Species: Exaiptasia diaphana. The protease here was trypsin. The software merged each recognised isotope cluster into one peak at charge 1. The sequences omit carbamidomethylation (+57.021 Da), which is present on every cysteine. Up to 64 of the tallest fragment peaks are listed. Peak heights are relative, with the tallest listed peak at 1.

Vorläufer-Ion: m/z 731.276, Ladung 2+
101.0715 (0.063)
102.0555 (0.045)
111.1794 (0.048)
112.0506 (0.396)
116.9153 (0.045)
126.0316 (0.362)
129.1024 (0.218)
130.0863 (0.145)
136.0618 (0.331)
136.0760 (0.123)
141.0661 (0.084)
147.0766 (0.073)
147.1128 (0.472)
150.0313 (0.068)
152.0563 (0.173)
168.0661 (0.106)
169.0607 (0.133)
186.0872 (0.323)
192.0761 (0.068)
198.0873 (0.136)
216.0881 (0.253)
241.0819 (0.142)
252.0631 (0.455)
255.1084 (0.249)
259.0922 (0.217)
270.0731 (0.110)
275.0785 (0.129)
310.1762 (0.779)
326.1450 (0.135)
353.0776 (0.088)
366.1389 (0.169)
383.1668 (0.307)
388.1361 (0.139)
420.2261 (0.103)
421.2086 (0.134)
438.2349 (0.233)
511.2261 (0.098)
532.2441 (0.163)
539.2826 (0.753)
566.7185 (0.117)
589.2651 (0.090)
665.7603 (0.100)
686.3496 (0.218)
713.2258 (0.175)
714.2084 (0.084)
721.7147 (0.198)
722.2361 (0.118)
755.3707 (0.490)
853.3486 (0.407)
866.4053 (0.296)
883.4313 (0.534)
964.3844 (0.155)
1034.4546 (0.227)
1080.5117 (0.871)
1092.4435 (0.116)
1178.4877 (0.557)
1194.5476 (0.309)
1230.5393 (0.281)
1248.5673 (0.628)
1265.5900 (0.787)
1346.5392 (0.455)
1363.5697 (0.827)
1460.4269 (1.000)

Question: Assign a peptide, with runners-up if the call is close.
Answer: ANS[Phospho]QQS[Phospho]FTQYK, probability 99%

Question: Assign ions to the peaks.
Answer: 147.1128 [y1 +K]; 310.1762 [y2 +Y]; 438.2349 [y3 +Q]; 539.2826 [y4 +T]; 686.3496 [y5 +F]; 853.3486 [y6 +S[Phospho]]; 186.0872 [b2 +AN]; 129.1024 [y1-H2O]; 130.0863 [y1-NH3]; 420.2261 [y3-H2O]; 421.2086 [y3-NH3]; 755.3707 [y6-H3PO4]; 883.4313 [y7-H3PO4]; 964.3844 [y7-NH3]; 1092.4435 [y8-NH3]; 1178.4877 [y9-H3PO4]; 169.0607 [b2-NH3]; 255.1084 [b3-H3PO4]; 383.1668 [b4-H3PO4]; 511.2261 [b5-H3PO4]; 101.0715 [immonium Q]; 136.0760 [immonium Y]